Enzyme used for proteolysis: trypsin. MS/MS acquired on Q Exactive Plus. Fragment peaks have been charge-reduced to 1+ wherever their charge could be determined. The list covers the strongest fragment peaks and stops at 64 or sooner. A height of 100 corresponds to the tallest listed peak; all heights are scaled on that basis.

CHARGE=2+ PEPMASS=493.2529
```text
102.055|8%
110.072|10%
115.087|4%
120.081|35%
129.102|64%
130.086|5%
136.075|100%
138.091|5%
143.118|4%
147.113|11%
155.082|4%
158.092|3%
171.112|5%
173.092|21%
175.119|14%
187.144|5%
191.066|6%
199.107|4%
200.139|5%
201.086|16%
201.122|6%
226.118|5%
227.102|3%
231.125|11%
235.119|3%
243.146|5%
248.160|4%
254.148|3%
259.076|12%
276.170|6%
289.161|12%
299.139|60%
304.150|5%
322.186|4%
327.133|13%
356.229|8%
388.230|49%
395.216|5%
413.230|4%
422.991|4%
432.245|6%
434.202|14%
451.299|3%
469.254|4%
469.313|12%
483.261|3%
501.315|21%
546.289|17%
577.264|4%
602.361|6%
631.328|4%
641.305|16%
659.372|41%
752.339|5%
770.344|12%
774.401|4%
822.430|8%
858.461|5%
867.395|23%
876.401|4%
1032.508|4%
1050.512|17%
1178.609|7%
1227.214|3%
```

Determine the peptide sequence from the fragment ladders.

The precursor ion (m/z 493.2529, charge 2+) has a neutral mass of 984.491 Da.

y ladder from the C-terminus, baseline water + proton = 19.018:
y(n) 191.066: +172.048 = possibly D + G
y(n) 304.150: +113.084 = L/I
y(n) 432.245: +128.095 = K
y(n) 546.289: +114.044 = N
y(n) 659.372: +113.083 = L/I
y(n) 822.430: +163.058 = Y
Gap from the last y ion to MH+: 163.07 = Y

These steps get as far as YYLNKL[172.048], leaving the gaps open. Each L may be isoleucine.

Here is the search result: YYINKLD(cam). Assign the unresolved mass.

The gap of 172.048 is D(cam), calculated 172.048.
Its calculated mass is 984.492 Da, and the precursor gives 984.491.

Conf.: fairly confident, 90%
Peak assignments: y1 +D(cam) 191.066 | y2 +L 304.150 | y3 +K 432.245 | y4 +N 546.289 | y5 +I 659.372 | y6 +Y 822.430 | b2 +YY 327.133 | a2 299.139 | int(INK) 356.229 | int(INKL) 469.313 | imm Y 136.075